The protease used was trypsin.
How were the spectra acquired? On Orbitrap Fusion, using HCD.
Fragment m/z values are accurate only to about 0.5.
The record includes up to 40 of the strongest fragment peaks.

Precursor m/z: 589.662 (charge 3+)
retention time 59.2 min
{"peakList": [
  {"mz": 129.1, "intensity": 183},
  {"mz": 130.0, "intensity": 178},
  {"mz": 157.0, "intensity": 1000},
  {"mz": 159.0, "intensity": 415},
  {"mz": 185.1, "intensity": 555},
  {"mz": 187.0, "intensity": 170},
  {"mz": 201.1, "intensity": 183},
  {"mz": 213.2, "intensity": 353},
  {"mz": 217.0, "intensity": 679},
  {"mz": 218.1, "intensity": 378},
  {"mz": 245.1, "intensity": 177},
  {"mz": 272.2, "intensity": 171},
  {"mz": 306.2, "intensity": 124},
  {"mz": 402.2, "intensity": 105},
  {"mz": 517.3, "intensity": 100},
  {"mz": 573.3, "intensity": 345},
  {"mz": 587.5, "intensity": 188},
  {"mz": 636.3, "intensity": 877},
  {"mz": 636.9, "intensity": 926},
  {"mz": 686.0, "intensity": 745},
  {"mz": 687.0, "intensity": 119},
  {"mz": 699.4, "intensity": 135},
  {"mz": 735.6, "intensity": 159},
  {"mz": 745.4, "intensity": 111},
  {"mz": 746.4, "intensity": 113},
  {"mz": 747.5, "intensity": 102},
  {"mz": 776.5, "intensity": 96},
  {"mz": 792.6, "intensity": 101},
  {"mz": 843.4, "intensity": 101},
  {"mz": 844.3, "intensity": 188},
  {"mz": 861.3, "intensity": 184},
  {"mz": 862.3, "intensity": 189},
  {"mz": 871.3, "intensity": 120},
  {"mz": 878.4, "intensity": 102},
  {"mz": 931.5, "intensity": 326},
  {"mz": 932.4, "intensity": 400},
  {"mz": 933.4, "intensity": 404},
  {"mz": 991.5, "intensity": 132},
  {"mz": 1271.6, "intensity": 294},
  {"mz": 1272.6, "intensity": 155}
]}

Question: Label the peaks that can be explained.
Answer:
| m/z | ion |
|---|---|
| 129.1 | y1-H2O |
| 157.0 | a2 |
| 185.1 | b2 |
| 201.1 | y2-NH3 |
| 218.1 | y2 |
| 573.3 | y5 |
| 587.5 | y11++ |
| 636.3 | y12++ |
| 686.0 | y13++ |
| 735.6 | y14++ |
| 878.4 | b9-H2O |
| 1271.6 | y12 |
| 1272.6 | y12 iso1 |

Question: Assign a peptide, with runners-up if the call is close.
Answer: ALIVVPCAEGKIPEEAK (high)